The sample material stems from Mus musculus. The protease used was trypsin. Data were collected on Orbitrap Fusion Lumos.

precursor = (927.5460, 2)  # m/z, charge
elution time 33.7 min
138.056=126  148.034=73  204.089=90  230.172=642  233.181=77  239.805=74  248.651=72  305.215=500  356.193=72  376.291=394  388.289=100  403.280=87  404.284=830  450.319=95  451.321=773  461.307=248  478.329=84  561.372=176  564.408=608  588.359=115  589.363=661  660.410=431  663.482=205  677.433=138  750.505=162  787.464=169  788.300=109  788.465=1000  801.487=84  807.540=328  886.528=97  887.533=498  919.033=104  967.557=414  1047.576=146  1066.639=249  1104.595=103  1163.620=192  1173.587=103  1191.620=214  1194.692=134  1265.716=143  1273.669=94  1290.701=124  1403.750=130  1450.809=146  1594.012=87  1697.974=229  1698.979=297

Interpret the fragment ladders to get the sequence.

The precursor, m/z 927.5460 with charge state 2+, has neutral mass 1853.077 Da.

y series from the C-terminal end, starting value H2O + H+ (19.018):
y1 451.321: +432.303 = K(+304.21)
y2 564.408: +113.087 = L/I
y3 663.482: +99.074 = V
y4 750.505: +87.023 = S
y5 807.540: +57.035 = G
y6 967.557: +160.017 = C(+57.02)
y7 1066.639: +99.082 = V
y8 1194.692: +128.053 = Q
y9 1265.716: +71.024 = A
y11 1450.809: +185.093 = possibly A + N, or G + Q (order not shown)
Interval from the last y ion to the full peptide (MH+): 403.28 = V with the terminal +304.21

b series, read from the N-terminus, starting from a proton (1.007):
b1 404.284: +403.277 = V with the terminal +304.21
b2 461.307: +57.023 = G
b3 589.363: +128.056 = Q
b4 660.410: +71.047 = A
b5 788.465: +128.055 = Q
b6 887.533: +99.068 = V
b7 1047.576: +160.043 = C(+57.02)
b8 1104.595: +57.019 = G
b9 1191.620: +87.025 = S
b10 1290.701: +99.081 = V
MH+ minus water minus the last b ion: 545.37 = possibly K(+304.21) + L/I (order not shown)

The peptide comes out as [TMTpro]-VGQAQVC[Carbamidomethyl]GSVLK[TMTpro], calculated mass 1853.069 Da. The ladders do not distinguish L from I.

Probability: 99%
Matched peaks: 451.321 -> y1 | 564.408 -> y2 | 663.482 -> y3 | 750.505 -> y4 | 807.540 -> y5 | 967.557 -> y6 | 1066.639 -> y7 | 1194.692 -> y8 | 1265.716 -> y9 | 1450.809 -> y11 | 404.284 -> b1 | 461.307 -> b2 | 589.363 -> b3 | 660.410 -> b4 | 788.465 -> b5 | 887.533 -> b6 | 1047.576 -> b7 | 1104.595 -> b8 | 1191.620 -> b9 | 1290.701 -> b10 | 1403.750 -> b11 | 1173.587 -> b9-H2O | 1273.669 -> b10-NH3 | 376.291 -> a1 | 561.372 -> a3 | 1163.620 -> a9 | 919.033 -> parent-NH3 2+ | 305.215 -> tag ion